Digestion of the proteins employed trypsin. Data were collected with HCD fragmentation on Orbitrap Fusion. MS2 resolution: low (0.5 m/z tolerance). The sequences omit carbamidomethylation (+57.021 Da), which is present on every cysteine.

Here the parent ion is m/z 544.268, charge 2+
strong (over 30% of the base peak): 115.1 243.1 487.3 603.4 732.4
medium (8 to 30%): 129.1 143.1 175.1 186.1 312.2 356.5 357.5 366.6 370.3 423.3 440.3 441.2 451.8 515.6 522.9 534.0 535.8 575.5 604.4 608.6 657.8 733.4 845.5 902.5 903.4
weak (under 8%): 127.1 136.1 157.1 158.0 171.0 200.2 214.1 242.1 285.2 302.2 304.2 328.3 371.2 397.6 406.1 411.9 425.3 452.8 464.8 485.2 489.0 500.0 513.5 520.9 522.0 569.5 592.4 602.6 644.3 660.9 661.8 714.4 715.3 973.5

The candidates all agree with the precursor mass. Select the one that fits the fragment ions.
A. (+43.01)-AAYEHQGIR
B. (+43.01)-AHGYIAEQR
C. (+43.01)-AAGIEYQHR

C - (+43.01)-AAGIEYQHR. Match counts for b and y ions: 8 for A, 5 for B and 18 for C.

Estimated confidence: 0.90
Matched peaks: 115.1: b1; 136.1: Y immonium; 157.1: y1-H2O; 175.1: y1; 186.1: b2; 243.1: b3; 302.2: y4²⁺; 312.2: y2; 328.3: a4; 366.6: y5²⁺; 423.3: y3-NH3 or y6²⁺; 440.3: y3; 451.8: y7²⁺; 485.2: b5; 487.3: y8²⁺; 603.4: y4; 604.4: y4 M+1; 714.4: y5-H2O; 715.3: y5-NH3; 732.4: y5; 733.4: y5 M+1; 845.5: y6; 902.5: y7; 903.4: y7 M+1; 973.5: y8